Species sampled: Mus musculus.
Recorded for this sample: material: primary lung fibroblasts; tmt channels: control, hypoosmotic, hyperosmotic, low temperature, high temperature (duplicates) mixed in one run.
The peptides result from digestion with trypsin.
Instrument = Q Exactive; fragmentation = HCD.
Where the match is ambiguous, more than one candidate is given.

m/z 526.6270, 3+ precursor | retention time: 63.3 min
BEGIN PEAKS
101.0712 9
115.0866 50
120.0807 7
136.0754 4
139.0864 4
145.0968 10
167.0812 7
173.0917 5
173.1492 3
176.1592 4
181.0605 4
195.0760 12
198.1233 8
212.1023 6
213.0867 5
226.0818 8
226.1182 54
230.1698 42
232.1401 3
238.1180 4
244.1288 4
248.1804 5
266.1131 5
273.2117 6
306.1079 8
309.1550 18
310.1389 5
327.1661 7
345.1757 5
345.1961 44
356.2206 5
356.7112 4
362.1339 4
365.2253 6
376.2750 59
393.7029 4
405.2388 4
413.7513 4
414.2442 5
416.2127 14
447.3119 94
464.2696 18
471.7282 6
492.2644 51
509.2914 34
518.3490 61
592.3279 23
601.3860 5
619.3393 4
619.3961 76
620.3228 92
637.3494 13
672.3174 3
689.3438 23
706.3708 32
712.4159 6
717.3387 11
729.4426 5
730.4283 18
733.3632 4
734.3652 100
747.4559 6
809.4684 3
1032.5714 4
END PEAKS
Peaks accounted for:
y1 +K[TMT6plex]	376.2750
y2 +A	447.3119
y3 +A	518.3490
y4 +T	619.3961
y5 +Q	747.4559
b1 +[TMT6plex]-D	345.1961
b2 +F	492.2644
b3 +Q	620.3228
b4 +N	734.3652
y4-H2O	601.3860
y5-H2O	729.4426
y5-NH3	730.4283
y5-H2O^2	365.2253
y6-H2O^2	413.7513
y6-NH3^2	414.2442
b4-NH3	717.3387
a2	464.2696
a3	592.3279
a4	706.3708
internal TA-CO	145.0968
internal TA	173.0917
internal PQ-CO	198.1233
internal NP	212.1023
internal PQ	226.1182
internal TAA	244.1288
internal PQT-H2O	309.1550
internal PQT	327.1661
imm. Q	101.0712
imm. F	120.0807
tag ion	230.1698
Rank 1: [TMT6plex]-DFQNPQTAAK[TMT6plex] - 99%
Modified residues: a TMT 6/10/11-plex tag on the N-terminus and a TMT 6/10/11-plex tag on K10; Formula: C64[13C]8H114N16[15N]2O21; Calculated monoisotopic mass: 1576.8615 Da; Error: -1.5 ppm; Explained intensity: 76%; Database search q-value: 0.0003; Taxon: Mus musculus; Neutral mass: 1576.859 Da; Order not fixed by the main ion series: none